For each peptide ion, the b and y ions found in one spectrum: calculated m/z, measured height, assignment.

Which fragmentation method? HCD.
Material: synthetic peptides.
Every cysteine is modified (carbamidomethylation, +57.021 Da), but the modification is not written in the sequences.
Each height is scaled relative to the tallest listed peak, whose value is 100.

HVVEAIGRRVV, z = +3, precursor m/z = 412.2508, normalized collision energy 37
118.086	2	y1
217.155	1	y2
237.135	33	b2
293.693	1	y5^2+
350.235	2	y6^2+
373.256	5	y3
385.753	25	y7^2+
450.275	89	y8^2+
465.246	8	b4
499.809	100	y9^2+
536.283	6	b5
549.343	43	y10^2+
586.378	2	y5
770.500	2	y7
899.542	4	y8

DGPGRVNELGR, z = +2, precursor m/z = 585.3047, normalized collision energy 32
175.119	2	y1
345.224	3	y3
527.791	100	y10^2+
588.310	1	y5
687.378	2	y6
825.385	2	b8

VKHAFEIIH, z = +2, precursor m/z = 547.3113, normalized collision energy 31
156.077	100	y1
228.171	10	b2
269.161	10	y2
365.230	4	b3
382.245	6	y3
413.235	4	b7^2+
433.730	73	y7^2+
497.777	15	y8^2+
658.356	14	y5
712.378	9	b6
729.393	21	y6
825.462	9	b7
866.452	22	y7
938.546	12	b8

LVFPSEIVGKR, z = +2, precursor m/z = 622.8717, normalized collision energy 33
175.119	10	y1
213.160	42	b2
360.228	9	b3
394.735	4	y7^2+
443.261	64	y8^2+
459.304	9	y4
516.795	51	y9^2+
544.313	2	b5
572.388	10	y5
701.430	9	y6
788.462	30	y7
885.515	100	y8
1032.584	34	y9
1131.652	2	y10

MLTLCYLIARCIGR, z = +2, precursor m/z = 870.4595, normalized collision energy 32
175.119	78	y1
232.140	20	y2
245.132	76	b2
345.224	16	y3
346.180	100	b3
423.242	14	y7^2+
459.264	9	b4
479.784	7	y8^2+
505.255	39	y4
561.316	13	y9^2+
641.331	14	y10^2+
697.873	31	y11^2+
732.393	9	y6
748.397	45	y12^2+
782.358	18	b6
804.939	22	y13^2+
845.477	9	y7
895.442	11	b7
958.561	13	y8
1008.526	7	b8
1121.625	12	y9
1235.664	17	b10
1281.656	14	y10
1395.695	16	b11
1508.779	8	b12
1565.800	27	b13

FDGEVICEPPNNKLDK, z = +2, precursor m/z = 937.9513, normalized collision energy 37
147.113	21	y1
262.140	10	y2
263.103	30	b2
320.124	31	b3
375.224	4	y3
449.167	34	b4
503.319	9	y4
548.235	8	b5
617.362	5	y5
731.405	5	y6
828.457	21	y7
925.510	100	y8
1054.553	5	y9
1214.583	9	y10
1327.667	8	y11

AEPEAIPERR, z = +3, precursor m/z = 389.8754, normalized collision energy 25
166.114	2	y2^2+
175.119	2	y1
201.087	12	b2
279.161	2	y4^2+
298.140	4	b3
331.220	4	y2
371.222	12	y6^2+
435.743	13	y7^2+
484.270	100	y8^2+
557.315	4	y4

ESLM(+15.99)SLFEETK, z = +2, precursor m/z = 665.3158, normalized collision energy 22
147.113	14	y1
217.082	6	b2
248.160	31	y2
330.166	6	b3
377.203	26	y3
477.201	13	b4
500.736	25	y8^2+
506.246	46	y4
557.278	53	y9^2+
564.233	3	b5
600.794	11	y10^2+
653.314	100	y5
677.317	7	b6
766.398	25	y6
824.386	4	b7
853.430	82	y7
953.428	3	b8
1000.466	32	y8
1082.471	3	b9
1113.550	7	y9
1183.519	2	b10